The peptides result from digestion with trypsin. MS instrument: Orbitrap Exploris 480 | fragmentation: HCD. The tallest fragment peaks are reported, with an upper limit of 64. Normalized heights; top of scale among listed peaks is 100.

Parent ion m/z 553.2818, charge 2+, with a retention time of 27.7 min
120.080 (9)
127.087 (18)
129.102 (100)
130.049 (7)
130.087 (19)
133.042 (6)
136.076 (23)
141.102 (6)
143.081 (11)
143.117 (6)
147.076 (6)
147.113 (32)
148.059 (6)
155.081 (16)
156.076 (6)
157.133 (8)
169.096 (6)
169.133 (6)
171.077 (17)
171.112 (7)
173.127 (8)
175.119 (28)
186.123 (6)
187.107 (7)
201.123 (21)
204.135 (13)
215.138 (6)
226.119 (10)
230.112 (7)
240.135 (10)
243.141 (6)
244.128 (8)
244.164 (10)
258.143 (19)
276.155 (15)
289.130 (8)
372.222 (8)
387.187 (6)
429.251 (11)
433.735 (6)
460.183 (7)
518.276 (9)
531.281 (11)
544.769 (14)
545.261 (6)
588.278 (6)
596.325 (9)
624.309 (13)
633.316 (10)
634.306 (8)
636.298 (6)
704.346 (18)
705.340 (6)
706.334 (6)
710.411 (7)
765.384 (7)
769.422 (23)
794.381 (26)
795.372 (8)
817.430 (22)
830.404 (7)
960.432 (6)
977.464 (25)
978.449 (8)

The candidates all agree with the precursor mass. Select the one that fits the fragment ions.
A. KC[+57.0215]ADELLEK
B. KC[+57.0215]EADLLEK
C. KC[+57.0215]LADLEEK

Best fit: C
The b and y ion matches total 6 for A, 6 for B and 10 for C.

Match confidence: 99%
Labelled peaks: 129.10 -> y1-H2O, 147.11 -> y1, 977.46 -> y8, 817.43 -> y7, 130.09 -> y1-NH3, 258.14 -> y2-H2O, 704.35 -> y6, 276.16 -> y2, 544.77 -> parent-NH3 2+, 633.32 -> y5, 518.28 -> y4, 289.13 -> b2, 830.40 -> b7, 460.18 -> int C[+57.0215]LAD, 588.28 -> b5, 387.19 -> y3-H2O, 960.43 -> y8-NH3, 133.04 -> C(cam) immonium